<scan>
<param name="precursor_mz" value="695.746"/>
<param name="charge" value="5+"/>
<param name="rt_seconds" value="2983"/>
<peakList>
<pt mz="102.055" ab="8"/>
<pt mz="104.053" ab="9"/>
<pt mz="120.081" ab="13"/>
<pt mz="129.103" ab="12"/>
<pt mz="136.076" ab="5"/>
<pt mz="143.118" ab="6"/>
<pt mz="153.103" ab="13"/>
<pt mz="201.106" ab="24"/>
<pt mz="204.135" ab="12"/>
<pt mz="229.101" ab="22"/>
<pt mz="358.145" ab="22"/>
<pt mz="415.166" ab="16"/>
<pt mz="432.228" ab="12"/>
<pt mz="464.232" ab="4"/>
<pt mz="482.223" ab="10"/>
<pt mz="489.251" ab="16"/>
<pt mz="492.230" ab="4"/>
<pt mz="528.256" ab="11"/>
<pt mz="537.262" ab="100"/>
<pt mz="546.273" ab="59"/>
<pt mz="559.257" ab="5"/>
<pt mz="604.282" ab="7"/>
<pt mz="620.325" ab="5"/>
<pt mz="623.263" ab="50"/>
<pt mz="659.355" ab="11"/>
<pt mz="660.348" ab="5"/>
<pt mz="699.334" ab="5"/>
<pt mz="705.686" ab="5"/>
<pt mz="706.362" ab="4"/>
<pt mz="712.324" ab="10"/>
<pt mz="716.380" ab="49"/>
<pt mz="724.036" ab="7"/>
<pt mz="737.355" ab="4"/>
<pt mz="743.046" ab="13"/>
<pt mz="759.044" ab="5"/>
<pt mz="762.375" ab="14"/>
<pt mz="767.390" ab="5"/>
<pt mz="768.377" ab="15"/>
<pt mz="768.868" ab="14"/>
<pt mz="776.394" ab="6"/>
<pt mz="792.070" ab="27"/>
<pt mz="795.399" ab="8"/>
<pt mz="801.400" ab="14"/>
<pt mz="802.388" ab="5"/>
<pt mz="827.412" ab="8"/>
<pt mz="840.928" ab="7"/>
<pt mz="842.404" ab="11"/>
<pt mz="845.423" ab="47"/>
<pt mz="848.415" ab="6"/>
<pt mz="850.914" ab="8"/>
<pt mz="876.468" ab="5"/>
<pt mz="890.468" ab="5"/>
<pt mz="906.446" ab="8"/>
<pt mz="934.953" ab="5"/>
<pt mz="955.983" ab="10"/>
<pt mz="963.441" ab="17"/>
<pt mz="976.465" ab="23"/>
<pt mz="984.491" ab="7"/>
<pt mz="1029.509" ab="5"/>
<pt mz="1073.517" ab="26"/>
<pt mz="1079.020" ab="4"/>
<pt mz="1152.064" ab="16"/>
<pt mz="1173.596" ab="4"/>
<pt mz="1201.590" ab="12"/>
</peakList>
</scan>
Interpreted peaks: 204.135 = y2; 432.228 = y4; 489.251 = y5; 546.273 = y6; 659.355 = y7; 716.380 = y8; 845.423 = y9; 976.465 = y10; 1073.517 = y11; 537.262 = y11 2+; 623.263 = b5; 848.415 = b7; 963.441 = b8; 482.223 = b8 2+; 604.282 = b10 2+; 712.324 = b12 2+; 768.868 = b13 2+; 842.404 = b14 2+; 906.446 = b15 2+; 955.983 = b16 2+; 1029.509 = b17 2+; 705.686 = b18 3+; 1152.064 = b20 2+; 768.377 = b20 3+; 1201.590 = b21 2+; 801.400 = b21 3+; 129.103 = y1-H2O; 827.412 = y9-H2O; 528.256 = y11-H2O 2+; 201.106 = int(PM-CO); 229.101 = int(PM); 358.145 = int(PME); 415.166 = int(PMEG); 102.055 = E immonium; 104.053 = M immonium; 120.081 = F immonium
Best match: M(+15.99)FGRDPKDPFSEIFKVFGMGVPMEGLGGPMGK, probability 99%
Chemical formula: C157H240N38O43S4; Calculated monoisotopic mass: 3473.6644 Da; Explained intensity: 78%; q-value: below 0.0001; From protein: Heat shock protein Hsp20 (hsp20, Q6LZE5); Species: Methanococcus maripaludis; Residues whose order the peaks leave open: M1-D5, P6-K7, P9-F10, S11-E12, M19-G20, P29-M30, G31-K32

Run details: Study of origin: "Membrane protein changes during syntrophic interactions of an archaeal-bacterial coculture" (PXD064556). The study's record names Nitratidesulfovibrio vulgaris str. Hildenborough and Methanococcus maripaludis S2. Recorded for this sample: material: whole cells; medium: CCMA medium, anaerobic, 37 °C; time: stationary phase. Enzymatic digestion was performed using trypsin. MS/MS on Orbitrap Exploris 480, fragmentation by HCD.